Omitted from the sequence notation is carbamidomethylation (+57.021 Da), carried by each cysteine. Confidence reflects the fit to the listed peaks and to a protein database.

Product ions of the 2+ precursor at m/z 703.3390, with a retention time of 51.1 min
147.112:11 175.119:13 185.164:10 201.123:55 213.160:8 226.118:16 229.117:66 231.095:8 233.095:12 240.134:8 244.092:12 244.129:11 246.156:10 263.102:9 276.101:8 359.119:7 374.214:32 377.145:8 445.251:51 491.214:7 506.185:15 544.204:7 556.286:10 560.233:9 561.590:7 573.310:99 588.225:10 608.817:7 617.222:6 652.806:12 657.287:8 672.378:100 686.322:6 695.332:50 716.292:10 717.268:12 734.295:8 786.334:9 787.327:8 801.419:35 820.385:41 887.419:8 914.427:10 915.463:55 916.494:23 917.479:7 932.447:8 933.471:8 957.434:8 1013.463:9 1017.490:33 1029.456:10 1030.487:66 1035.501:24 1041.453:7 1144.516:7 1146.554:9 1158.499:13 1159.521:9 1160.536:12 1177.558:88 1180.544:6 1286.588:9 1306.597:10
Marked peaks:
- y1, 175.119
- a2, 201.123
- b2, 229.117
- int(NE), 244.092
- y2, 246.156
- int(FD), 263.102
- int(DNE), 359.119
- y4, 374.214
- int(FDN), 377.145
- y5, 445.251
- b4, 491.214
- int(EFDN), 506.185
- y6-NH3, 556.286
- y6, 573.310
- b5-NH3, 588.225
- y7, 672.378
- b6-H2O, 716.292
- b6-NH3, 717.268
- b6, 734.295
- y8, 801.419
- y9, 915.463
- y10-NH3, 1013.463
- y10, 1030.487
- y11, 1177.558
- y12, 1306.597
ID: VEFDNEVQAGAAR
Match confidence: firm
Lower-ranked matches: none found
Mods: none | Chemical formula: C59H92N18O22 | Calculated monoisotopic mass: 1404.6634 Da | Precursor error: +0.1 ppm | Share of listed intensity explained: 63% | Protein match: U1 small nuclear ribonucleoprotein A (SNRPA, P09012) | Location: 249-261 | Protein's organism: Homo sapiens | Stretches of unproven order: G10-A11

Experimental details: The sample is from Homo sapiens. Experimental condition: strain: NB4; material: cells; medium: RPMI-1640; method: label-free nanoLC-MS/MS, Q Exactive, Top10 HCD. Ion dissociation was performed by HCD.